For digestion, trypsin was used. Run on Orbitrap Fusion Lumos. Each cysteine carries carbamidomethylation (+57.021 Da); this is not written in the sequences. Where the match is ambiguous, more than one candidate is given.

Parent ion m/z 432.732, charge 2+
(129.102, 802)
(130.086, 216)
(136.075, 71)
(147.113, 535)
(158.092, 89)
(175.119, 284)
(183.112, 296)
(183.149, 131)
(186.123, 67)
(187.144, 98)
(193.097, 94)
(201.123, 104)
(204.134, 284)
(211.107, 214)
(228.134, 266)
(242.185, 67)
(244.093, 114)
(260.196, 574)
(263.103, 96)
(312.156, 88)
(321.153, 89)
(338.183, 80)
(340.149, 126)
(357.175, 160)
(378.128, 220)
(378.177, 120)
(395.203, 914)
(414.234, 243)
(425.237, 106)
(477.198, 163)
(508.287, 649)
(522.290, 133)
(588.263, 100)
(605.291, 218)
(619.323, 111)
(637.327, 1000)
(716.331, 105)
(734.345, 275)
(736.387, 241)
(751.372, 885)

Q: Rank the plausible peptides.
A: LNELGYR
Reliability: 99%

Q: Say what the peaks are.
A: 637.327 (y5), 395.203 (y3), 751.372 (y6), 508.287 (y4), 175.119 (y1), 734.345 (y6-NH3), 228.134 (b2), 211.107 (b2-NH3), 357.175 (b3), 340.149 (b3-NH3), 378.177 (y3-NH3), 244.093 (int. NE), 619.323 (y5-H2O), 158.092 (y1-NH3), 321.153 (y2-NH3), 338.183 (y2), 136.075 (immonium Y)

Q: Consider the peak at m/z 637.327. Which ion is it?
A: The signal at m/z 637.327 is annotated y5: the last 5 residues (ELGYR), charge 1+.

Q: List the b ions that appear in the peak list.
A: b2 and b3.

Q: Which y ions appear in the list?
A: y1, y2, y3, y4, y5 and y6.